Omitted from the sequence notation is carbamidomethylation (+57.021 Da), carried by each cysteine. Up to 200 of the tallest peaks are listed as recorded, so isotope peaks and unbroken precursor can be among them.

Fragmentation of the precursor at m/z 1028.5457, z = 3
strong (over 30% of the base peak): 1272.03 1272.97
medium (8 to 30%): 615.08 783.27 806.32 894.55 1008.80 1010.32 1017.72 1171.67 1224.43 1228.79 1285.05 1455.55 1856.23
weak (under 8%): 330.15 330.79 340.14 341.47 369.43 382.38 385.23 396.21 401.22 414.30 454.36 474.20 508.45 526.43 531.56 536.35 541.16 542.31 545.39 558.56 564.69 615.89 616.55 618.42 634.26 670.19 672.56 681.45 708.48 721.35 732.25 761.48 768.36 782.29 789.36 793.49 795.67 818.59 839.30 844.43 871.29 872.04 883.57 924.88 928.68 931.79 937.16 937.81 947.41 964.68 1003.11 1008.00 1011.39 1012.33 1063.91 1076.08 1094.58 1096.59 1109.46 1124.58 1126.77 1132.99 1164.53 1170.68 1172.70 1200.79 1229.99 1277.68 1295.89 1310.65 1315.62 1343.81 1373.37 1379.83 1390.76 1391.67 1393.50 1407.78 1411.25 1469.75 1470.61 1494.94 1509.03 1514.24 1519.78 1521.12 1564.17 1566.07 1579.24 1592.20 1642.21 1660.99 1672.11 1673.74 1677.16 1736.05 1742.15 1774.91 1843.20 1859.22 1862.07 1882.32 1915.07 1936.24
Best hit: (carb)-GLLSQPGPSSLMPVLGYDPPQLYLTQLR
Match probability: 0.40
Next best: something else, probability 0.60
Measured neutral mass: 3082.615 Da
Peaks accounted for:
1228.79 y10
615.08 y10++
1343.81 y11
937.16 y16++
1272.03 y23++
414.30 b4
542.31 b5
1407.78 b14
1455.55 b27++
1017.72 y8-NH3
396.21 b4-H2O
1229.99 y10 13C

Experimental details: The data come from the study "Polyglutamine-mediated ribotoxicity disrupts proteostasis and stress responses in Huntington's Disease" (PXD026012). Species in the dataset: Homo sapiens and Mus musculus. Conditions of this sample: method: CID, ion trap MS/MS peak list (MaxQuant). Digest: trypsin. MS2 resolution: low (0.5 m/z tolerance).